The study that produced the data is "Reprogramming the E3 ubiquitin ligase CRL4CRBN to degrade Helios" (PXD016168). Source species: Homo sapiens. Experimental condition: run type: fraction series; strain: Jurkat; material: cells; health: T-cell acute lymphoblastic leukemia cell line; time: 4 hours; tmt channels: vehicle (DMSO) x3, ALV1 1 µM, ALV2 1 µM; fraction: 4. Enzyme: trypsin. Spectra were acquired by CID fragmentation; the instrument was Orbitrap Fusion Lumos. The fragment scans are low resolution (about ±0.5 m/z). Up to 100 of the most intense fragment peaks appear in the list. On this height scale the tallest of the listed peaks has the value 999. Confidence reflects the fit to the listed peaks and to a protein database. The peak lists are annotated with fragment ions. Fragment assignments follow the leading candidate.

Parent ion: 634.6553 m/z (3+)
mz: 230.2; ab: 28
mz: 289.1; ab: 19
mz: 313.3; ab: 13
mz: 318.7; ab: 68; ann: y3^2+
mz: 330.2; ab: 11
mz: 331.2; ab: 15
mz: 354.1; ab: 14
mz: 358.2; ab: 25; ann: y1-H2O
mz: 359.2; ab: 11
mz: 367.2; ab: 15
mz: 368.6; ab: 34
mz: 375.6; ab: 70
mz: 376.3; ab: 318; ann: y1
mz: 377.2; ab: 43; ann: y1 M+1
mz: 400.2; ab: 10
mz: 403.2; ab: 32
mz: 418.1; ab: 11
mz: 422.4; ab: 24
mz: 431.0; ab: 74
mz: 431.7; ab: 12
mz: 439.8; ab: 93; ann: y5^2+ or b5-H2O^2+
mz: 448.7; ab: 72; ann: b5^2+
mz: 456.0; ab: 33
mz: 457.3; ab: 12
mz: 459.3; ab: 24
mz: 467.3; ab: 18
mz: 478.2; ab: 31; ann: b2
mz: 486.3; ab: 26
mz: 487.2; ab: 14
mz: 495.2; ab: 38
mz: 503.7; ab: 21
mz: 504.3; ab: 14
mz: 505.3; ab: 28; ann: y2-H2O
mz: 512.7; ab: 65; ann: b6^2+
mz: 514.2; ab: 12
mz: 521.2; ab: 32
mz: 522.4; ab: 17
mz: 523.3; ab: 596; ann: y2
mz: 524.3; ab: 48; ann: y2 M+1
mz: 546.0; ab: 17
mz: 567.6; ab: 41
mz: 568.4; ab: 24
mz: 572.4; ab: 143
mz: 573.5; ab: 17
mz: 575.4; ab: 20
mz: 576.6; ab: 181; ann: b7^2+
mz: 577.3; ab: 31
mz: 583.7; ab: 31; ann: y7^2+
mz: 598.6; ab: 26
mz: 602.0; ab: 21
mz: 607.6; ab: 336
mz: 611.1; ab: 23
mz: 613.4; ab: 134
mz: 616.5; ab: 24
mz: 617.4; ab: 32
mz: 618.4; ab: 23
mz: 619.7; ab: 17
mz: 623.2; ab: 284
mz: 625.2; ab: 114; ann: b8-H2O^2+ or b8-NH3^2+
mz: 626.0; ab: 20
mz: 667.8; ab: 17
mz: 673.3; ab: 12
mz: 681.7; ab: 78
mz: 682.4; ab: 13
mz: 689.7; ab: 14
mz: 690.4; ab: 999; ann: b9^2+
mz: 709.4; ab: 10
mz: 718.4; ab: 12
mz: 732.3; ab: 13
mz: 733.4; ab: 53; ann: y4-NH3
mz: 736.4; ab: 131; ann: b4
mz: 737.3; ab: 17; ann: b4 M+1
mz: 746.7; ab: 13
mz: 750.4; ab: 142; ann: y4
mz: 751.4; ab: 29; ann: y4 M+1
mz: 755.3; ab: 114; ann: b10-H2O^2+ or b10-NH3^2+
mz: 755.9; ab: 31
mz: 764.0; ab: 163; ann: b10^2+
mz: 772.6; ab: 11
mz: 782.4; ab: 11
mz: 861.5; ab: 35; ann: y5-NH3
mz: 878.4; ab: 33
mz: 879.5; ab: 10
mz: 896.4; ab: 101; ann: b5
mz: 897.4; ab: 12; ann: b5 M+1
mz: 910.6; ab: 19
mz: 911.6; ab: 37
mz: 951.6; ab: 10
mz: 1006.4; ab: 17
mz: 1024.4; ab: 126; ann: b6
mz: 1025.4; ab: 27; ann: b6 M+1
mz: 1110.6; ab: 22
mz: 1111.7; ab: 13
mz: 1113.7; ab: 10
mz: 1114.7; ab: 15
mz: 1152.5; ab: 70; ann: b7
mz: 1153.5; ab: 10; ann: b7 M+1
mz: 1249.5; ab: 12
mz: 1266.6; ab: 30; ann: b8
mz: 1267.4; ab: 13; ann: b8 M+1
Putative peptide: (tmt)-TFEEC(cam)QQNLM(ox)K(tmt) (0.99)
Mods: a TMT 6/10/11-plex tag on the N-terminus, carbamidomethylation on C5, oxidation on M10 and a TMT 6/10/11-plex tag on K11
Molecular formula: C75[13C]8H134N18[15N]2O26S2
Matched intensity: 62%
Organism: Homo sapiens
Measured neutral mass: 1900.944 Da
Residues whose order the peaks leave open: T1-F2